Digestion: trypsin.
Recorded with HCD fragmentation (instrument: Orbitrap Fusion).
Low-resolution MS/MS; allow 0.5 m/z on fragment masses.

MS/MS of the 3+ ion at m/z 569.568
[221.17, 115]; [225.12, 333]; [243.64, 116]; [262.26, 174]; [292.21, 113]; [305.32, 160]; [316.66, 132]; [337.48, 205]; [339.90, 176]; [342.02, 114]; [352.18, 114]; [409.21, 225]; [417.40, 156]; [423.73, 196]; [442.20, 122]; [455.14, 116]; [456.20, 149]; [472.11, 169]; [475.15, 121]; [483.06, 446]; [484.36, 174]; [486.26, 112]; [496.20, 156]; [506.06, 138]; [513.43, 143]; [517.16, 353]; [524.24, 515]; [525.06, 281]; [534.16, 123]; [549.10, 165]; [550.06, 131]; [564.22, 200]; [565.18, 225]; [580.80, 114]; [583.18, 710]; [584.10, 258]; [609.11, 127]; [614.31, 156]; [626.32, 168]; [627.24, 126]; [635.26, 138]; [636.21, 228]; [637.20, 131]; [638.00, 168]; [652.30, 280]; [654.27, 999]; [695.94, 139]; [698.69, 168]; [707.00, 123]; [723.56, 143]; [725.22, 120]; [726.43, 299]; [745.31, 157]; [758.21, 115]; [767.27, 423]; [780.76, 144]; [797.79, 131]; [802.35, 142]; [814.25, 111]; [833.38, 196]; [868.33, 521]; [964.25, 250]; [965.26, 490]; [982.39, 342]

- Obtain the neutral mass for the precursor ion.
  Applying (m/z − 1.00728) × 3 yields 1705.682 Da.

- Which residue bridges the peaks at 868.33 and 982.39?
  The two peaks differ by 114.06; this matches asparagine (N), residue mass 114.04.

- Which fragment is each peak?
  - 262.26: y2
- 409.21: y3
- 524.24: y4
- 652.30: y5
- 767.27: y6
- 868.33: y7
- 982.39: y8
- 225.12: b2
- 455.14: b4
- 583.18: b5
- 292.21: b5++
- 654.27: b6
- 725.22: b7
- 723.56: b13++
- 780.76: b14++
- 635.26: y5-NH3
- 565.18: b5-H2O
- 636.21: b6-H2O
- 584.10: b5 isotope

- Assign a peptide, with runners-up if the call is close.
  SHDDQAANTDQDFDK
Confidence: 0.99

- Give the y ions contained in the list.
  y2, y3, y4, y5, y6, y7 and y8.

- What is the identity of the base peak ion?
  The signal at m/z 654.27 is annotated b6: the first 6 residues (SHDDQA), charge 1+.

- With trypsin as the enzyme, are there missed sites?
  No.